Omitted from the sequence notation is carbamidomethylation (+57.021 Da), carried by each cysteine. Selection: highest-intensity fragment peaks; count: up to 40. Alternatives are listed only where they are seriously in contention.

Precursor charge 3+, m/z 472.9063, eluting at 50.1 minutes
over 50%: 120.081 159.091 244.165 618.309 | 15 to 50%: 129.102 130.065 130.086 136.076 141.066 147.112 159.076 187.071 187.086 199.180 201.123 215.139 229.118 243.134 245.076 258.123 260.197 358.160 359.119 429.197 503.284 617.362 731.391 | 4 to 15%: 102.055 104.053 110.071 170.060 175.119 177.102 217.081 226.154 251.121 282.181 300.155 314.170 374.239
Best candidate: ADIEAWIDENLK
Estimated confidence: near certain
PTMs: none; Elemental formula: C63H97N15O22; Calculated mass: 1415.6933 Da; Error: +2.7 ppm; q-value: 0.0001; Source protein: Thioredoxin (trxA_1, C7G5M0); Location: 95-106
Peak identities:
ion	m/z
Imm-E	102.06
y1-H2O	129.10
y1-NH3	130.09
y1	147.11
a2	159.08
Imm-W	159.09
b2	187.07
y2	260.20
b3	300.16
int. IEA	314.17
int. DIE	358.16
int. DEN	359.12
y3	374.24
b4	429.20
y4	503.28
y5	618.31
y6	731.39

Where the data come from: Taxonomy: Roseburia intestinalis L1-82. Recorded for this sample: strain: L1-82; genome: PRJNA30005; medium: YCFA with 0.5% glucose; time: mid-exponential phase. The digestion used trypsin. Fragment spectra were generated by HCD and measured on Q Exactive.